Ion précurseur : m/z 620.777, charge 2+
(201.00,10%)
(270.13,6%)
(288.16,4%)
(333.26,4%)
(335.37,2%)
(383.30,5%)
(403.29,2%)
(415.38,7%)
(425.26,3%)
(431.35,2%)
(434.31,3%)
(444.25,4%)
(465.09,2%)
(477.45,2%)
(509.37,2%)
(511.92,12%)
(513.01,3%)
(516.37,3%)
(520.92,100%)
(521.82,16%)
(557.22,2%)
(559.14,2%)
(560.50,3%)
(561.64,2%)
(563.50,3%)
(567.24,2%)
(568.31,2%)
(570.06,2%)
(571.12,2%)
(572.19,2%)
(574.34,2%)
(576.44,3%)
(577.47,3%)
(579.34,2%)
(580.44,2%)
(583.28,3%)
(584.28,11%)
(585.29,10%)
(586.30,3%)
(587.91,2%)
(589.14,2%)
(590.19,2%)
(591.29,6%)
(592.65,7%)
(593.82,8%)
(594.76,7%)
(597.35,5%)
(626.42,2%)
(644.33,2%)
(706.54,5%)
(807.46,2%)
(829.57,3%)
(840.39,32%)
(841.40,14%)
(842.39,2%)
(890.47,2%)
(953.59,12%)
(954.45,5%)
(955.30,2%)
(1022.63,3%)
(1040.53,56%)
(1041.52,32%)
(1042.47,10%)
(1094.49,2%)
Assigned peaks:
333.26,y3
434.31,y4
597.35,y5
840.39,y6
953.59,y7
477.45,y7 2+
1040.53,y8
520.92,y8 2+
201.00,b2
288.16,b3
644.33,b5
1094.49,b9
579.34,y5-H2O
511.92,y8-H2O 2+
270.13,b3-H2O
383.30,b4-H2O
890.47,b7-H2O
841.40,y6 isotope
954.45,y7 isotope
1041.52,y8 isotope
Proposed peptide: SISLY[+79.9663]YTGEK (0.99)
Mods: phosphorylation on Y5; Intensity explained: 65%; Bond coverage: 7 of 9; Source protein: Nucleolin (NCL, P19338); Position in protein: 458-467; Precursor neutral mass: 1239.539 Da

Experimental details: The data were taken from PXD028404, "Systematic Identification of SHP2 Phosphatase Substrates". The sample is from Homo sapiens. Sample conditions: strain: HEK293 SHP2 knockout; material: cells; genotype: SHP2 C459S/D425A substrate-trapping mutant; treatment: EGF; extract: global, PT66 phosphotyrosine antibody and PolyMAC enrichment. The peptides come from proteins digested with trypsin. The fragmentation method was CID, and the measurements were made on LTQ Orbitrap Velos. Low-resolution MS/MS; allow 0.5 m/z on fragment masses.